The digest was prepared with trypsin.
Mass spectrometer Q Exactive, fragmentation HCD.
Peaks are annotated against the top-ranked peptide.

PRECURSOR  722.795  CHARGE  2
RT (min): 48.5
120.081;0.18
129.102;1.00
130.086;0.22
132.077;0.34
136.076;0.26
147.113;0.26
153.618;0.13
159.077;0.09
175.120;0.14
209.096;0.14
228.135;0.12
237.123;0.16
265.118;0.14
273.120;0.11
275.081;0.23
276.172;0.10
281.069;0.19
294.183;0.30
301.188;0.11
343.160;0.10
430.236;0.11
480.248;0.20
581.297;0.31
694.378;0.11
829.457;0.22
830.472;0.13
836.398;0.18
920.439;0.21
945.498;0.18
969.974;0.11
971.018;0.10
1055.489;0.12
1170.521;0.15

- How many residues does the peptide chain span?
  Residue count: 12.

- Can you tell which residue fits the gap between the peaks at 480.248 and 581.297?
  The gap amounts to 101.049; the matching residue is threonine (T) at residue mass 101.048.

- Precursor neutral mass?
  Neutral mass: 1443.575 Da; formula: (m/z − 1.00728) × 2.

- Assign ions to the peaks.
  147.113 y1 +K; 294.183 y2 +F; 480.248 y4 +GE; 581.297 y5 +T; 694.378 y6 +I; 1055.489 y9 +SNC[Carbamidomethyl]; 1170.521 y10 +D; 275.081 b2 +NC[Carbamidomethyl]; 129.102 y1-H2O; 130.086 y1-NH3; 276.172 y2-H2O; 836.398 y7-H2O; 120.081 imm(F)

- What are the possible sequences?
  NC[Carbamidomethyl]DSNC[Carbamidomethyl]ITGEFK
Probability correct: 99%

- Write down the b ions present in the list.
  b2.

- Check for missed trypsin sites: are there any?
  It has none.

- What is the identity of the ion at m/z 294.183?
  That peak, m/z 294.183, is y2: the last 2 residues (FK), charge 1+.

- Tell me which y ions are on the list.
  y1, y2, y4, y5, y6, y9 and y10.